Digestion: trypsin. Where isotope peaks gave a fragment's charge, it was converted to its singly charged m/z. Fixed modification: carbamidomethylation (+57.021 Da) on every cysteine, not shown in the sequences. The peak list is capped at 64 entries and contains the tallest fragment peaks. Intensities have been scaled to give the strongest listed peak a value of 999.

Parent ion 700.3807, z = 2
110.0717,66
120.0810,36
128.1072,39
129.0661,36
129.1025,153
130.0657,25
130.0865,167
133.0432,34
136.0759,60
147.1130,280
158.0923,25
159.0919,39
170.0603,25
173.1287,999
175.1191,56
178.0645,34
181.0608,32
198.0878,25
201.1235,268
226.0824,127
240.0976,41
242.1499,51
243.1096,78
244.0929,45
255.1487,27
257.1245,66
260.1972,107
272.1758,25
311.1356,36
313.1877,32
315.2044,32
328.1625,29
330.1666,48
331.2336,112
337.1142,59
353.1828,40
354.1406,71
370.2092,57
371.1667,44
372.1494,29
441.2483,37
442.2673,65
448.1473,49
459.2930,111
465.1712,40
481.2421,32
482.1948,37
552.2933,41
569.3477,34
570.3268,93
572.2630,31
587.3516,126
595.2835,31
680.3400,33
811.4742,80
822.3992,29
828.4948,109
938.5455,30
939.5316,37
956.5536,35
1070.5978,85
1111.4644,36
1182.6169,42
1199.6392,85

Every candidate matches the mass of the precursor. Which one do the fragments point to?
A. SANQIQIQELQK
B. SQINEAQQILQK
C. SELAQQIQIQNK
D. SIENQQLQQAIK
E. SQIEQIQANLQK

SIENQQLQQAIK, labeled D.

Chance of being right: 99%
Peak annotations: 129.1025 y1-H2O, 130.0865 y1-NH3, 147.1130 y1, 173.1287 a2, 201.1235 b2, 226.0824 internal EN-H2O, 242.1499 internal QL, 243.1096 internal NQ, 244.0929 internal EN, 257.1245 internal QQ, 260.1972 y2, 313.1877 internal QAI, 328.1625 internal QQA, 330.1666 b3, 331.2336 y3, 354.1406 internal ENQ-H2O, 370.2092 internal QQL, 371.1667 internal NQQ, 372.1494 internal ENQ, 441.2483 internal LQQA, 442.2673 y4-NH3, 459.2930 y4, 570.3268 y5-NH3, 572.2630 b5, 587.3516 y5, 811.4742 y7-NH3, 828.4948 y7, 939.5316 y8-NH3, 956.5536 y8, 1070.5978 y9, 1182.6169 y10-NH3, 1199.6392 y10